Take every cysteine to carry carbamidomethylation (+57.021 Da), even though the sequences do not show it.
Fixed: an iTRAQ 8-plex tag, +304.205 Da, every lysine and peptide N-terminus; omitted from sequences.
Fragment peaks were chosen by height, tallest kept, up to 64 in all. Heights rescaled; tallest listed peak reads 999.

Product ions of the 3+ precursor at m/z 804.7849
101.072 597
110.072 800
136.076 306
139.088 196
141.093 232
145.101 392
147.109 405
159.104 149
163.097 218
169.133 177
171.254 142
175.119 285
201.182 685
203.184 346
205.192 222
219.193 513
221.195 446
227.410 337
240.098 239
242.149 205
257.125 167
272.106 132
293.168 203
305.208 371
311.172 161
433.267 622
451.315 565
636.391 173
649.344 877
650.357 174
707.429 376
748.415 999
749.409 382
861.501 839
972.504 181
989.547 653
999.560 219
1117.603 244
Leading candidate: QTDVLQQLSIQM[Oxidation]ANAK
How sure: secure
Chemical formula: C89[13C]14H178N28[15N]2O33S; Calculated monoisotopic mass: 2411.3304 Da; Intensity explained: 41%; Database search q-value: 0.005; Residues the ladder does not order: T2-D3, L8-M12, N14-A15
Ions assigned: 257.125 -> int. ANA; 305.208 -> tag ion; 433.267 -> b1; 451.315 -> y1; 636.391 -> y3; 649.344 -> b3; 707.429 -> y4; 748.415 -> b4; 861.501 -> b5; 989.547 -> b6; 1117.603 -> b7

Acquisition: The biological source of the sample is Capra hircus. Experimental condition: strain: Anhui white goat; material: ovary; itraq mix: prepubertal and pubertal ovaries. Cleaved with trypsin. Source instrument: Q Exactive HF.